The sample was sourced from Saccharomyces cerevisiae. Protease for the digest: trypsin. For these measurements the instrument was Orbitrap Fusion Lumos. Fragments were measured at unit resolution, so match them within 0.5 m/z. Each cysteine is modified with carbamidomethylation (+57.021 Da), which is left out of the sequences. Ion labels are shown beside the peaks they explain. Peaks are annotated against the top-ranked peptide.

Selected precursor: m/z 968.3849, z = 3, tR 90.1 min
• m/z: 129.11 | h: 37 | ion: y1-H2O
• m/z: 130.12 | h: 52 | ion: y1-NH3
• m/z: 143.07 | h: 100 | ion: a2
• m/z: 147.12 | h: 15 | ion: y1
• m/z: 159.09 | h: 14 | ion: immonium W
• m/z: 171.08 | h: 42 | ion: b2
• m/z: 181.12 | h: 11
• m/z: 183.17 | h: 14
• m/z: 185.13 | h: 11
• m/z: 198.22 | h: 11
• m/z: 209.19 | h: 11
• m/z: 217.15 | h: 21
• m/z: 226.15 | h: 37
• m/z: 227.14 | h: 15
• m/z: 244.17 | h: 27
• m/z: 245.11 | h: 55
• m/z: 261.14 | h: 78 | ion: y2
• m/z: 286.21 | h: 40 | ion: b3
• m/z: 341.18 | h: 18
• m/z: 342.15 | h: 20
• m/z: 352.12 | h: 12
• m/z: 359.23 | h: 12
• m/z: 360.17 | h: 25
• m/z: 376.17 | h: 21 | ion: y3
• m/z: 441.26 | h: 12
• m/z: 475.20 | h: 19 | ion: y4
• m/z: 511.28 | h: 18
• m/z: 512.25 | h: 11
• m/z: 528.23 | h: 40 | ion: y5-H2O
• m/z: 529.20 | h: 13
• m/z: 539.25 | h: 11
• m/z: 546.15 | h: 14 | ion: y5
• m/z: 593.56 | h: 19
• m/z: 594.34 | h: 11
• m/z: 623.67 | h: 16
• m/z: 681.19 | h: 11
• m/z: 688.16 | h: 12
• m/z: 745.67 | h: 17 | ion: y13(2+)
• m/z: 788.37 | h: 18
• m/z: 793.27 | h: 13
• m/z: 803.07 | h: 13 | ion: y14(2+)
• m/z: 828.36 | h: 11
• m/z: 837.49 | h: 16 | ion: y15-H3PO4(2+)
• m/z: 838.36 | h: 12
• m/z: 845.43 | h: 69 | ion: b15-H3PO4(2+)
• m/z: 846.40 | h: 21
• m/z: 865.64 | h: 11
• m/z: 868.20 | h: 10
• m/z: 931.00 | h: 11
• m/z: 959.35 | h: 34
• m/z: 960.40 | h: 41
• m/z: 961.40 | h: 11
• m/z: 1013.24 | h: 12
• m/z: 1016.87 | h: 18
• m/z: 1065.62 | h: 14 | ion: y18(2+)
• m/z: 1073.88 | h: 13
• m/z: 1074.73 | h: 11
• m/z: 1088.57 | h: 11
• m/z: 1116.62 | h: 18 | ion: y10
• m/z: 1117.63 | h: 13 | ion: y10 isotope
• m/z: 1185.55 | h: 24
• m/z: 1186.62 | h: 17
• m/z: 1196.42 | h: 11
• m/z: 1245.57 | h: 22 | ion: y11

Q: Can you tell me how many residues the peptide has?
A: It contains 25 residues.

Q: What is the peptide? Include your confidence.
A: GLDEDEDDGWS[Phospho]DEDESNNRVAVDNK
Est. probability: 99%

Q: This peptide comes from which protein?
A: Actin cytoskeleton-regulatory complex protein PAN1 (PAN1, P32521), residues 1271 to 1295.